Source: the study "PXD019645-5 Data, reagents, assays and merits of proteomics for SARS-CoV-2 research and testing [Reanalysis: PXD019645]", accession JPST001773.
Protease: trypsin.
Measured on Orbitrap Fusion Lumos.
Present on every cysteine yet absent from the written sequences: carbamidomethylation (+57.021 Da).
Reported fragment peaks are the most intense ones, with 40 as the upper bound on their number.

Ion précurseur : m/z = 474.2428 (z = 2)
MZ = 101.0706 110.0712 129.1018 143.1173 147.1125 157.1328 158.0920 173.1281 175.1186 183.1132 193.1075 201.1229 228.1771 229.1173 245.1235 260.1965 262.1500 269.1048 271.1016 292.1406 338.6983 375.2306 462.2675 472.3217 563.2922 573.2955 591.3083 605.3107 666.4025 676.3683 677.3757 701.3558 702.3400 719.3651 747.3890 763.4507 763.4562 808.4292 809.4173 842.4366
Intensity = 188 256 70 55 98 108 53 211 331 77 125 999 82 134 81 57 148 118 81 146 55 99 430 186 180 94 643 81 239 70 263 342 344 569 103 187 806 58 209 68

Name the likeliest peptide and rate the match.
DLQESISR (firm, 99%)

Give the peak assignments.
201.1229 a2
591.3083 y5
719.3651 y6
462.2675 y4
702.3400 y6-NH3
701.3558 y6-H2O
175.1186 y1
101.0706 immonium Q
262.1500 y2
229.1173 b2
375.2306 y3
573.2955 y5-H2O
245.1235 y2-NH3
158.0920 y1-NH3